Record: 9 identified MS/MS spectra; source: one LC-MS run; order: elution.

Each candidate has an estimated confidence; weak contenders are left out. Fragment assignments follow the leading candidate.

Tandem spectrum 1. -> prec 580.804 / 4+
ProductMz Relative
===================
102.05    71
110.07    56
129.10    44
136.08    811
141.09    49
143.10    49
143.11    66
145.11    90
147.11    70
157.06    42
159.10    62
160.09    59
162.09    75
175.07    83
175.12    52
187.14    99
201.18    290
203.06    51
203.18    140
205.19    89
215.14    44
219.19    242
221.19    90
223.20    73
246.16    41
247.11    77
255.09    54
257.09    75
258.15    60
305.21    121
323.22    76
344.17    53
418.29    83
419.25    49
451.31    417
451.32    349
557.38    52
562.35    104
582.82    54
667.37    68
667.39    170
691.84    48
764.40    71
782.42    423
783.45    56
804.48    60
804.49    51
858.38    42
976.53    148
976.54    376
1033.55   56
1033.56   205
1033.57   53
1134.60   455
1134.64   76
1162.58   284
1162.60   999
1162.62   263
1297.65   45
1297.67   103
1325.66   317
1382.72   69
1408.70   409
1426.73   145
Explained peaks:
  451.32 y1 +K[iTRAQ8plex]
  667.39 y3 +SE
  418.29 b1 +[iTRAQ8plex]-L
  804.49 b4 +RTE
  976.54 b6 +GD
  1033.56 b7 +G
  1162.60 b8 +E
  1325.66 b9 +Y
  1426.73 b10 +T
  562.35 y2-H2O
  764.40 y4-NH3
  557.38 b2-NH3
  1408.70 b10-H2O
  1134.60 a8
  1297.67 a9
  187.14 int. TL-CO
  215.14 int. TL
  102.05 imm(E)
  136.08 imm(Y)
  305.21 intact tag
First choice: [iTRAQ8plex]-LRTEGDGEYTLNSEK[iTRAQ8plex] 0.99

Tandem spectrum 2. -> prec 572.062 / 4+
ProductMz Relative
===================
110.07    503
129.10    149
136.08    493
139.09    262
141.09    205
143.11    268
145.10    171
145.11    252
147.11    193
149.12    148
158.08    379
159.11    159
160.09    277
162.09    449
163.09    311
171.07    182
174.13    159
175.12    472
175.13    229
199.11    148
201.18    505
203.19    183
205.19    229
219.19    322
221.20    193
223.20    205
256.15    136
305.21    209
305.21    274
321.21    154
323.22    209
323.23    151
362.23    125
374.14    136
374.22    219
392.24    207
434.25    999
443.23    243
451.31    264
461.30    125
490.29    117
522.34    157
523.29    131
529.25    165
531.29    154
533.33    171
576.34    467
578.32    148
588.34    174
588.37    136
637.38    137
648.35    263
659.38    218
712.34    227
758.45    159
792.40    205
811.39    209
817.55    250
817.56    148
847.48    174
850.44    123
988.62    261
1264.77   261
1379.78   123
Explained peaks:
  175.12 y1 +R
  817.55 y4 +PIK[iTRAQ8plex]
  988.62 y6 +GN
  576.34 y7²⁺ +Y
  1264.77 y8 +I
  1379.78 y9 +D
  434.25 b1 +[iTRAQ8plex]-E
  533.33 b2 +V
  648.35 b3 +D
  792.40 b5 +SG
  136.08 imm(Y)
  305.21 intact tag
First choice: [iTRAQ8plex]-EVDSGNDIYGNPIK[iTRAQ8plex]R 0.99

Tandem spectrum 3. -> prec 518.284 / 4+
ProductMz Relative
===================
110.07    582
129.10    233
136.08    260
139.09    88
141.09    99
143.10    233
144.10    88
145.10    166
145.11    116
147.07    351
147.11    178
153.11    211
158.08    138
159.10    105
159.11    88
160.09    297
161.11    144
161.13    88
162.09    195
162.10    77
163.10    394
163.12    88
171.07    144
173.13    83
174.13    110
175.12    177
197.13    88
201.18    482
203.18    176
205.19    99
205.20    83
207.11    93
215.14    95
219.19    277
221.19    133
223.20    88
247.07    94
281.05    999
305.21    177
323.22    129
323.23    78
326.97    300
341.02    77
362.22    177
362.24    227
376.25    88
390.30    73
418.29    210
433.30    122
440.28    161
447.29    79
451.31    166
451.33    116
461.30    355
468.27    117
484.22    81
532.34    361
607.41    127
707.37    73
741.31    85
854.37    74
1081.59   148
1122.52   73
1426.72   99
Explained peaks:
  175.12 y1 +R
  461.30 b2 +[iTRAQ8plex]-GV
  532.34 b3 +A
  433.30 a2
  305.21 intact tag
First choice: [iTRAQ8plex]-GVAINMVTEEDK[iTRAQ8plex]R 0.90

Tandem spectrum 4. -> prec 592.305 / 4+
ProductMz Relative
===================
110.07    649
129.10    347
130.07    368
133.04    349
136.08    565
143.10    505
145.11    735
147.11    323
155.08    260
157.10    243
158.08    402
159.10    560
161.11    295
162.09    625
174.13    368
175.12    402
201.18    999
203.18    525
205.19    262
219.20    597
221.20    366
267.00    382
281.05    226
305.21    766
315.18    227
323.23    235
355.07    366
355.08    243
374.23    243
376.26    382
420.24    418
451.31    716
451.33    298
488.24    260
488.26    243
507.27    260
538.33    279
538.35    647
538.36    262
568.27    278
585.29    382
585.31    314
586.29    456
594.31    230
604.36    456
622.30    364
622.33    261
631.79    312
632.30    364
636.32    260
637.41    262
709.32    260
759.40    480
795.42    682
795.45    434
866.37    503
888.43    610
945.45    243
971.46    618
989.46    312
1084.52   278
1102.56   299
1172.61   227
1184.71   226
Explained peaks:
  175.12 y1 +R
  488.24 y4 +PSE
  585.29 y5 +P
  795.45 y7 +PL
  507.27 b2 +[iTRAQ8plex]-SD
  636.32 b3 +E
  866.37 b5 +DD
  568.27 y5-NH3
  305.21 intact tag
First choice: [iTRAQ8plex]-SDEDDWSK[iTRAQ8plex]PLPPSER 0.90

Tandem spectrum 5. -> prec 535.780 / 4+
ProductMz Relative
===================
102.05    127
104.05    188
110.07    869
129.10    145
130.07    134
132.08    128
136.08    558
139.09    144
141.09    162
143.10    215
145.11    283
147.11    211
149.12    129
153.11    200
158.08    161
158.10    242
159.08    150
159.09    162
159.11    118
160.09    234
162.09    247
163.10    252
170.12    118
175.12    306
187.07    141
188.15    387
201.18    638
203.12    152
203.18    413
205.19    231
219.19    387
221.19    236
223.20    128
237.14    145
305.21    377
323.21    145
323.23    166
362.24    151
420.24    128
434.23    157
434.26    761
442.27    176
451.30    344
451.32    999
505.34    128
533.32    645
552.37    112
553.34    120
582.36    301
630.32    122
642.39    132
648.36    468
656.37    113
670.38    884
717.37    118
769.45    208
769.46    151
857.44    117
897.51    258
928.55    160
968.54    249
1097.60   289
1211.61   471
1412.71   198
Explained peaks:
  451.32 y1 +K[iTRAQ8plex]
  582.36 y2 +M
  434.26 b1 +[iTRAQ8plex]-E
  533.32 b2 +V
  670.38 b3 +H
  769.45 b4 +V
  897.51 b5 +Q
  968.54 b6 +A
  1097.60 b7 +E
  642.39 a3
  102.05 imm(E)
  104.05 imm(M)
  110.07 imm(H)
First choice: [iTRAQ8plex]-EVHVQAENAEFMK[iTRAQ8plex] 0.99

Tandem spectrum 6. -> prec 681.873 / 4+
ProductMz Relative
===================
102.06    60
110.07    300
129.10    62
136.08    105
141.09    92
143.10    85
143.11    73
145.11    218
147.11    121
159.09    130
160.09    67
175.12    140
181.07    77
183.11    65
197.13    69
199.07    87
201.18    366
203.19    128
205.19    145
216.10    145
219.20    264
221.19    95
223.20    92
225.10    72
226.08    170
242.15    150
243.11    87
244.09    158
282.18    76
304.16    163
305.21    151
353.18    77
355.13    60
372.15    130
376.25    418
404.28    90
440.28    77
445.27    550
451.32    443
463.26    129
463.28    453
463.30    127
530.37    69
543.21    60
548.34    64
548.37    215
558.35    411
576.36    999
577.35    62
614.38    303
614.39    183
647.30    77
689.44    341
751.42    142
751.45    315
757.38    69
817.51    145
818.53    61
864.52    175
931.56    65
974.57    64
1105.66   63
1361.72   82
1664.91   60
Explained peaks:
  451.32 y1 +K[iTRAQ8plex]
  614.38 y2 +Y
  751.45 y3 +H
  864.52 y4 +I
  1105.66 y6 +LQ
  1664.91 y11
  376.25 b1 +[iTRAQ8plex]-A
  463.28 b2 +S
  576.36 b3 +L
  689.44 b4 +L
  817.51 b5 +Q
  931.56 b6 +N
  445.27 b2-H2O
  558.35 b3-H2O
  548.37 a3
  216.10 int. TN
  243.11 int. QN
  110.07 imm(H)
  136.08 imm(Y)
  305.21 intact tag
First choice: [iTRAQ8plex]-ASLLQNESTNEQLQIHYK[iTRAQ8plex] 0.99

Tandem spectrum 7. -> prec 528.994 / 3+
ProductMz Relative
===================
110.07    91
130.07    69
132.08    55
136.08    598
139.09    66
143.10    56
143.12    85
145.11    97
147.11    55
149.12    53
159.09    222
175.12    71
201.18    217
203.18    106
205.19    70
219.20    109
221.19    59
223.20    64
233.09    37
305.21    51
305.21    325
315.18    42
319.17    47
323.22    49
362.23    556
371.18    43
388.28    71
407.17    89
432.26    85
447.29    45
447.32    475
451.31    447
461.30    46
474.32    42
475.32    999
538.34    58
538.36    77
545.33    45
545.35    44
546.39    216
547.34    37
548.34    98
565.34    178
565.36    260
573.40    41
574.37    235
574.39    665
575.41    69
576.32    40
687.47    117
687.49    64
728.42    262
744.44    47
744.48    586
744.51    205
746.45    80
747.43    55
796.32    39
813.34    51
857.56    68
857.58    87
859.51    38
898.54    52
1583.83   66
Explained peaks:
  451.31 y1 +K[iTRAQ8plex]
  565.36 y2 +N
  728.42 y3 +Y
  898.54 y5 +GI
  362.23 b1 +[iTRAQ8plex]-G
  475.32 b2 +L
  574.39 b3 +V
  687.47 b4 +L
  744.48 b5 +G
  857.58 b6 +I
  548.34 y2-NH3
  547.34 y7-NH3²⁺
  447.32 a2
  546.39 a3
  136.08 imm(Y)
  305.21 intact tag
First choice: [iTRAQ8plex]-GLVLGIYNK[iTRAQ8plex] 0.99

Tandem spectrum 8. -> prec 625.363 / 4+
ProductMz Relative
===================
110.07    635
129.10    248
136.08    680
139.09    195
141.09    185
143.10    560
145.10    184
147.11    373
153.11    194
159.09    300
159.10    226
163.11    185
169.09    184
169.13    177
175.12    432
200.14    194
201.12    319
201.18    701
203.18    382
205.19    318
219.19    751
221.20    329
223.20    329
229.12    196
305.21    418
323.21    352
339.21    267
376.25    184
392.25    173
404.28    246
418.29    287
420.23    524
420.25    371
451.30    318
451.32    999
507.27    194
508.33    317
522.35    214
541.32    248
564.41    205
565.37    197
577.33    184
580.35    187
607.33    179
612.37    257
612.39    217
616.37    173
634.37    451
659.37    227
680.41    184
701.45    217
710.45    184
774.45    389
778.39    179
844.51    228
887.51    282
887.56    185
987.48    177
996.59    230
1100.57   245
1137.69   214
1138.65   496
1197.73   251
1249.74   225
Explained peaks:
  451.32 y1 +K[iTRAQ8plex]
  564.41 y2 +L
  701.45 y3 +H
  1197.73 y8
  634.37 b3 +[iTRAQ8plex]-DIT
  844.51 b5 +PL
  616.37 b3-H2O
  392.25 a1
  110.07 imm(H)
  305.21 intact tag
First choice: [iTRAQ8plex]-DITPLQVVMPNTALHLK[iTRAQ8plex] 0.90

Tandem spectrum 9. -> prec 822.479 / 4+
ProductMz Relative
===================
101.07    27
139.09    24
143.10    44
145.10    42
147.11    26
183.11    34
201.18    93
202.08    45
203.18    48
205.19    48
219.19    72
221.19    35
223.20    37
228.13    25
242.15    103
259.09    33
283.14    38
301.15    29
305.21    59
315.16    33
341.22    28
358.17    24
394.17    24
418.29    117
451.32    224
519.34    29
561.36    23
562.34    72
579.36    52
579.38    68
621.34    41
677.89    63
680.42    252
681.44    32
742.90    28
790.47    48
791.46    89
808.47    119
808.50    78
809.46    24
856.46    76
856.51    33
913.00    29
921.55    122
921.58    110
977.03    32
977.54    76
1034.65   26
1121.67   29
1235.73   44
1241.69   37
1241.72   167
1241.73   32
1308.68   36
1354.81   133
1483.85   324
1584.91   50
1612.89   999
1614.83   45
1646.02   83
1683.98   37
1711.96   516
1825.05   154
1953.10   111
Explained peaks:
  451.32 y1 +K[iTRAQ8plex]
  579.38 y2 +Q
  680.42 y3 +T
  808.47 y4 +Q
  921.58 y5 +I
  1034.65 y6 +L
  1121.67 y7 +S
  561.36 y7²⁺
  1235.73 y8 +N
  418.29 b1 +[iTRAQ8plex]-L
  519.34 b2 +T
  1241.72 b9
  1354.81 b10 +L
  1483.85 b11 +E
  1612.89 b12 +E
  1711.96 b13 +V
  1825.05 b14 +L
  1953.10 b15 +Q
  562.34 y2-NH3
  790.47 y4-H2O
  791.46 y4-NH3
  202.08 int. NS
  228.13 int. QV
  242.15 int. LQ
  259.09 int. EE
  283.14 int. VNS-H2O
  301.15 int. VNS
  341.22 int. VLQ
  358.17 int. EEV
  101.07 imm(Q)
First choice: [iTRAQ8plex]-LTPRPTAAELEEVLQVNSLIQTQK[iTRAQ8plex] 0.99

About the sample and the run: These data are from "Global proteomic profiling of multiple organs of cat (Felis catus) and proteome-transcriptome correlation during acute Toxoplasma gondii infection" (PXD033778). The sample comes from Felis catus. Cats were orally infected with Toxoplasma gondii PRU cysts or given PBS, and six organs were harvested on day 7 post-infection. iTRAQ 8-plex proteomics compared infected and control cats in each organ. Peptides were generated by digestion with trypsin. Analysis was carried out on TripleTOF 5600.